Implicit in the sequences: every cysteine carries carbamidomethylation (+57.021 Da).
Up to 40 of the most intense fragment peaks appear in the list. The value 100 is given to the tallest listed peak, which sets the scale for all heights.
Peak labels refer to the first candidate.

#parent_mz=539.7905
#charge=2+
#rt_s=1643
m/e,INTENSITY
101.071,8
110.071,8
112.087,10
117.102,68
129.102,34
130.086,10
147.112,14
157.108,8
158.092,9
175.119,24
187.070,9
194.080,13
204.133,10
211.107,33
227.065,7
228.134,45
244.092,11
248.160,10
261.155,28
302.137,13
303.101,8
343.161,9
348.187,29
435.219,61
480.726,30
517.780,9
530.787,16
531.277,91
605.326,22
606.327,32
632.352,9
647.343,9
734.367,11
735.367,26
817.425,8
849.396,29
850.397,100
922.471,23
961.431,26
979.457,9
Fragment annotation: 175.12 [y(1) +R] | 647.34 [y(6)] | 922.47 [y(8) +FQ] | 632.35 [b(5)] | 817.43 [b(7) +AN] | 157.11 [y(1)-H2O] | 158.09 [y(1)-NH3] | 530.79 [precursor-H2O²⁺] | 531.28 [precursor-NH3²⁺] | 101.07 [Q immonium] | 112.09 [R-NH3 immonium]
Sequence: RFQTVANSR
P(correct): 0.99
Calculated mass: 1077.5679 Da
Precursor error: -1.4 ppm
Intensity explained: 23%
Bonds covered: 5 of 8
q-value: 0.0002
From protein: MKIAA1400 protein (Pcdh10, Q80TE2)
Location: 110-118
Neutral mass: 1077.566 Da
Order taken from the database: F2-Q3, T4-V5, A6-N7
Likely interfering peptide: VQDEGISSGGK/2 at m/z 538.76, with 147.11 [y(1)] | 204.13 [y(2)] | 228.13 [b(2)] | 261.16 [y(3)] | 343.16 [b(3)] | 348.19 [y(4)] | 435.22 [y(5)] | 605.33 [y(7)] | 734.37 [y(8)] | 849.40 [y(9)]

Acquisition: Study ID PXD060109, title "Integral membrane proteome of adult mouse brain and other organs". This sample is of Mus musculus origin. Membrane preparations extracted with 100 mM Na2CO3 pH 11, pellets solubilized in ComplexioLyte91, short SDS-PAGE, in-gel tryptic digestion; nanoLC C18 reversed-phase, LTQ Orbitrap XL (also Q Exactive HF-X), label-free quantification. Sample conditions: genotype: wild type; material: forebrain; extract: integral membrane fraction (carbonate-extracted); time: adult. Digestion enzyme: trypsin.